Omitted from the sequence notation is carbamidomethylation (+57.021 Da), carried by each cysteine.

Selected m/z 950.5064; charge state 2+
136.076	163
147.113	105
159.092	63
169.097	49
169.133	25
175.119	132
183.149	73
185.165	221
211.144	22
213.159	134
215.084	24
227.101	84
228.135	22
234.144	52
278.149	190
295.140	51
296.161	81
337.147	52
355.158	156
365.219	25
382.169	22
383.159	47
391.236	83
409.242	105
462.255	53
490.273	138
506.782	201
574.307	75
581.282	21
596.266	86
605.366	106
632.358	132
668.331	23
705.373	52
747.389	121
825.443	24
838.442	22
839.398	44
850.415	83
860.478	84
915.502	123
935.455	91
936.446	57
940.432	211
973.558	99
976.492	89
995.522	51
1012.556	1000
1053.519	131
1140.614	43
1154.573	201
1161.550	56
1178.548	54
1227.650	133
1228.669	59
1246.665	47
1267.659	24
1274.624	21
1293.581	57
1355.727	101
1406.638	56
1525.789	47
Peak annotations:
y_1: 147.113
y_2: 234.144
y_4: 462.255
y_6: 632.358
y_7: 747.389
y_8: 860.478
y_9: 973.558
y_11: 1246.665
b_2: 213.159
y_11-H2O: 1228.669
a_2: 185.165
Sequence: LVEPASGCILIDGIDISK
P(correct): 99%
Share of listed intensity explained: 18%
Cleavages seen: 9 of 17
Residues whose order the peaks leave open: L1-V2, E3-G7, C8-I9, G13-I14, D15-I16

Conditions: organism=Arabidopsis thaliana. The sample: strain: Col-0; material: roots; treatment: naphthyl acetic acid; dose: 5 µM; time: 3 days after treatment (17 days growth); medium: 0.3x Murashige and Skoog, 1% sucrose, liquid; extract: anti-GFP co-immunoprecipitation of crosslinked microsomes. Digestion: trypsin. The data come from Q Exactive.